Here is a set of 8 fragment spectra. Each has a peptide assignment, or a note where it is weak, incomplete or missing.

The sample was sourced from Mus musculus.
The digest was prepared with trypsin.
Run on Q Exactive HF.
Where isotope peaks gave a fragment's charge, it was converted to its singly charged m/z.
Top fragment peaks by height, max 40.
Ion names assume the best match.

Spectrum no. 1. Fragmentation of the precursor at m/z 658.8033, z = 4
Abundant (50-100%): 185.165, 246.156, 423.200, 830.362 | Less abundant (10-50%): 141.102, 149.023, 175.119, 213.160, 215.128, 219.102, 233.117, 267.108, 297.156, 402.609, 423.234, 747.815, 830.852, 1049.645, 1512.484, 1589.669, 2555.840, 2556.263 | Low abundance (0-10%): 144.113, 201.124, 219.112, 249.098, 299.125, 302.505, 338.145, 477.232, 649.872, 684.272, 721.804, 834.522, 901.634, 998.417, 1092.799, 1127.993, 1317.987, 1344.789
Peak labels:
  246.16 y2+
  175.12 y1+
Rank 1: SSSTAYMLVSSLTSEDSAVYFC[+57.0215]AR, 55%; none of these, 45%
Neutral mass: 2631.184 Da

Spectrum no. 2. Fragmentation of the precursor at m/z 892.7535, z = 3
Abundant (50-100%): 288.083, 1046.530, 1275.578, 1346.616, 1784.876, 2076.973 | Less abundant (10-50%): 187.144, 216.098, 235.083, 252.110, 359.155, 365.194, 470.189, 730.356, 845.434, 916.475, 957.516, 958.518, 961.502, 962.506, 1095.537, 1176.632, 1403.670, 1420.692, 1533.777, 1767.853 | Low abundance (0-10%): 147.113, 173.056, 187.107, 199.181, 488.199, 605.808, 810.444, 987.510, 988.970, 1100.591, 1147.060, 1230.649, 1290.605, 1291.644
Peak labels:
  288.08 b3+
  1403.67 y12+
  470.19 b5-H2O+
  147.11 y1+
  810.44 y7+
  173.06 b2+
  488.20 b5+
Rank 1: DGDVTITNDGATILSM[+15.9949]MDVDHQIAK, 55%; DGDVTITNDGATILSMM[+15.9949]DVDHQIAK, 35%
Positional isomers that this scan does not fully resolve.
Neutral mass: 2675.239 Da

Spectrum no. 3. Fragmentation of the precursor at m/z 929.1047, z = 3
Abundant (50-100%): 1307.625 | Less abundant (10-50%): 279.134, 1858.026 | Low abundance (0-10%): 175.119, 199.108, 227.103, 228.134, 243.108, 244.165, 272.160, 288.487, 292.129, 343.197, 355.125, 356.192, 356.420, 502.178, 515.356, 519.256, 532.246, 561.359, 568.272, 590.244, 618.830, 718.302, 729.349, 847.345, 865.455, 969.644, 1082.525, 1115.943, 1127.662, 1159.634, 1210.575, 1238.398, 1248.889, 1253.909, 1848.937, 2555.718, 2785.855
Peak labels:
  1307.63 y10+
  718.30 internal PFTEDQ
  356.19 b3+
  865.46 y6+
  228.13 b2+
  227.10 internal PE
  175.12 y1+
  199.11 internal PE-CO
  1210.58 y9+
  590.24 internal PFTED
  519.26 b4+
  502.18 internal EDQE
  292.13 internal QY
Rank 1: VQQYPFTEDQEIPETDWEVYLR, 90%
Formula: C127H181N29O42 | Calculated mass: 2784.2919 Da | Precursor error: +0.1 ppm | Share of listed intensity explained: 61% | Neutral mass: 2784.292 Da | Order not fixed by the main ion series: V1-Q2, P5-I12, E14-D16, W17-L21

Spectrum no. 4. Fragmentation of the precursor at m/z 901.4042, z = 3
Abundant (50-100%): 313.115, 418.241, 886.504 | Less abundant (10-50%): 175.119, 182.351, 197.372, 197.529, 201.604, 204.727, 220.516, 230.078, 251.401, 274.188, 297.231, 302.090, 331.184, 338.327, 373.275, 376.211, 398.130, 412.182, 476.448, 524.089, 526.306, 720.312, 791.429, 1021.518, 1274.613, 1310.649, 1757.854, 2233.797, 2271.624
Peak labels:
  313.12 b3-H2O+
  791.43 y7+
  1021.52 y9+
  230.08 b2+
  412.18 b4-H2O+
  274.19 y2+
  1310.65 y12+
  175.12 y1+
Rank 1: NDTVSSNSSNNTGNSTTETSSTLEVR, 60%; none of these, 40%
Neutral mass: 2701.191 Da

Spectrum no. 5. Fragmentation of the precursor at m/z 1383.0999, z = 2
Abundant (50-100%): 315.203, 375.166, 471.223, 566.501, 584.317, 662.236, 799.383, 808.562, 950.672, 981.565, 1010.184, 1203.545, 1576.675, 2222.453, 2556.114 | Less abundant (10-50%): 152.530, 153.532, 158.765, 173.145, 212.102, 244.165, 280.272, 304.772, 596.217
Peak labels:
  471.22 b4-NH3+
  584.32 b5-NH3+
  799.38 b7-H2O+
  375.17 b3+
  315.20 y3+
  212.10 b2+
  244.17 y2+
Rank 1: NPYLLSEEEDGDGDASIENSDAEAPK, 60%; none of these, 40%
Neutral mass: 2764.185 Da

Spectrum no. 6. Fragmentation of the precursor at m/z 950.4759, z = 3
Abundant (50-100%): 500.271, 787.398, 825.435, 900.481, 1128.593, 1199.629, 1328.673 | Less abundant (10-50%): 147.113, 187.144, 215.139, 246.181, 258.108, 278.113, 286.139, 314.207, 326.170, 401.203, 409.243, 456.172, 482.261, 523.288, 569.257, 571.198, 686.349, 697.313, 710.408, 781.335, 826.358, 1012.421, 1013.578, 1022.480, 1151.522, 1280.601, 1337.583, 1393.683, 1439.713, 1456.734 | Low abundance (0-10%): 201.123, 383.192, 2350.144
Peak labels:
  787.40 y6+
  900.48 y7+
  500.27 b5+
  1128.59 y9+
  825.44 b8+
  1199.63 y10+
  1328.67 y11+
  686.35 y5+
  215.14 b2+
  1280.60 b12+
  326.17 internal PLD
  456.17 internal DPDQ
  482.26 b5-H2O+
  523.29 y4+
  187.14 a2+
  286.14 internal VGE
  1456.73 y12+
  314.21 b3+
  1393.68 b13+
  710.41 b7+
  409.24 y3+
  569.26 internal PDQDL
  697.31 internal PDQDLQ
  1439.71 y12-NH3+
  278.11 internal YN
  147.11 y1+
  258.11 internal QE
  246.18 y2+
  383.19 internal VGEP
  2350.14 y20+
Rank 1: TLVGEPLDPDQDLQEADILTYNYVK, 99%
Formula: C127H197N29O45 | Calculated mass: 2848.4018 Da | Precursor error: +1.4 ppm | Share of listed intensity explained: 85% | Neutral mass: 2848.406 Da | Order not fixed by the main ion series: T1-L2, G4-E5, P6-L7, P9-D12, D17-I18

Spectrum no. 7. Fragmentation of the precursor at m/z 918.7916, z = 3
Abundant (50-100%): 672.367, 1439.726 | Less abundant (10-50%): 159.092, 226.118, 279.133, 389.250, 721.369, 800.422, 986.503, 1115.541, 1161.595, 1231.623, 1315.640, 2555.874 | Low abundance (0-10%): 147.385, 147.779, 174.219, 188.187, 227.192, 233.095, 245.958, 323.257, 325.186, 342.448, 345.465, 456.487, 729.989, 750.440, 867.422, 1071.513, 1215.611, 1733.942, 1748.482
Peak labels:
  672.37 y6+
  1439.73 y12+
  986.50 y8+
  226.12 internal PQ
  1315.64 b11+
  800.42 y7+
  159.09 immonium W
  1115.54 y9+
  389.25 y3+
  1071.51 b9+
  867.42 b8-H2O+
  325.19 internal PQV
Rank 1: EKLGDQDVWMLPQVEWQPGETLR, 90%
Formula: C123H188N32O38S | Calculated mass: 2753.3483 Da | Precursor error: +1.7 ppm | Share of listed intensity explained: 65% | Neutral mass: 2753.353 Da | Order not fixed by the main ion series: E1-W9, M10-L11, P12-V14, P18-E20, T21-R23

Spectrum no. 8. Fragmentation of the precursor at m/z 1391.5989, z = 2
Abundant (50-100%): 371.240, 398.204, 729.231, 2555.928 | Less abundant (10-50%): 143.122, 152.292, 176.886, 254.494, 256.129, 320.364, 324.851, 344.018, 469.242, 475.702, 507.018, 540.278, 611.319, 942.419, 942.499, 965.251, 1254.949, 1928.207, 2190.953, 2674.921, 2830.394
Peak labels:
  398.20 b5+
  371.24 y3+
  611.32 b8+
  540.28 b7+
  469.24 b6+
  256.13 b3+
Rank 1: [+42.0106]-AAAAAAAAAAGDSDSWDADTFSMEDPVR, 60%; none of these, 40%
Neutral mass: 2781.183 Da